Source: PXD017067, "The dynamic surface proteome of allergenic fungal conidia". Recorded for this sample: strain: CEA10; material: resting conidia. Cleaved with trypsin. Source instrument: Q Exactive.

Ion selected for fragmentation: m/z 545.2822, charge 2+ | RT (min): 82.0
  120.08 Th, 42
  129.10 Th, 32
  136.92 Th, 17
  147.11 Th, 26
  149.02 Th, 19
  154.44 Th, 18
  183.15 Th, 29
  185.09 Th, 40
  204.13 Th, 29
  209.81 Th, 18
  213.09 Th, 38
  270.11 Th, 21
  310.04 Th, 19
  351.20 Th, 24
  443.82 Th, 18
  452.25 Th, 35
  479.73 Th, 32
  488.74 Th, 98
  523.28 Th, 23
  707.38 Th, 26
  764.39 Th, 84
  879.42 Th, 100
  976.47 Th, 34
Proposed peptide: IPDGPSATFGK 99%
Elemental formula: C49H76N12O16
Calculated mass: 1088.5502 Da
Intensity explained: 87%
Backbone bonds with an ion: 9 of 10
Neutral mass: 1088.550 Da
Specificity: one end was not made by the enzyme
Order not fixed by the main ion series: P5-S6
Assigned peaks:
* 120.08 = immonium F
* 129.10 = y1-H2O
* 147.11 = y1
* 183.15 = a2
* 185.09 = internal-PS
* 204.13 = y2
* 213.09 = internal-PD
* 270.11 = internal-PDG
* 351.20 = y3
* 452.25 = y4
* 479.73 = y10-H2O^2+
* 488.74 = y10^2+
* 523.28 = y5
* 707.38 = y7
* 764.39 = y8
* 879.42 = y9
* 976.47 = y10